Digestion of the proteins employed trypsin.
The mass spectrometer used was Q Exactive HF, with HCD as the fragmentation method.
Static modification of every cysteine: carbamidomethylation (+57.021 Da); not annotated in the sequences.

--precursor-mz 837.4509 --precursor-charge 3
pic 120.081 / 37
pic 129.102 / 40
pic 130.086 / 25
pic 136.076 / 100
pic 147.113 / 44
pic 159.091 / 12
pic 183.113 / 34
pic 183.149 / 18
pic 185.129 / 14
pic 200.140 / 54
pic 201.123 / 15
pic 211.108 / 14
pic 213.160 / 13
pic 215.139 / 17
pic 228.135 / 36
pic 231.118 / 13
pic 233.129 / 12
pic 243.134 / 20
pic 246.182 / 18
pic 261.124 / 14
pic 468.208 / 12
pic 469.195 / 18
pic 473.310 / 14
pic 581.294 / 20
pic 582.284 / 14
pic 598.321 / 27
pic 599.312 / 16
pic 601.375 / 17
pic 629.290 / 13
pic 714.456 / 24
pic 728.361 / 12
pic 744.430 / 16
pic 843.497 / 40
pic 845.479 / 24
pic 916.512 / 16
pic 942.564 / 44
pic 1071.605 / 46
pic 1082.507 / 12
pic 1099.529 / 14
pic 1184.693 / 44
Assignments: 147.11 y1 +K; 246.18 y2 +V; 473.31 y4 +QV; 601.38 y5 +Q; 714.46 y6 +I; 843.50 y7 +E; 942.56 y8 +V; 1071.61 y9 +E; 1184.69 y10 +I; 228.14 b2 +QV; 599.31 b5 +EEI; 1099.53 b9; 129.10 y1-H2O; 130.09 y1-NH3; 211.11 b2-NH3; 468.21 b4-H2O; 469.20 b4-NH3; 581.29 b5-H2O; 582.28 b5-NH3; 1082.51 b9-NH3; 200.14 a2; 213.16 internal VI; 215.14 internal EI-CO; 243.13 internal EI
Peptide call: QVEEIKENEQVIEVEIQQVVK (confident)
Theoretical neutral mass: 2509.3275 Da | Precursor error: +1.3 ppm | Cleavages seen: 12 of 20 | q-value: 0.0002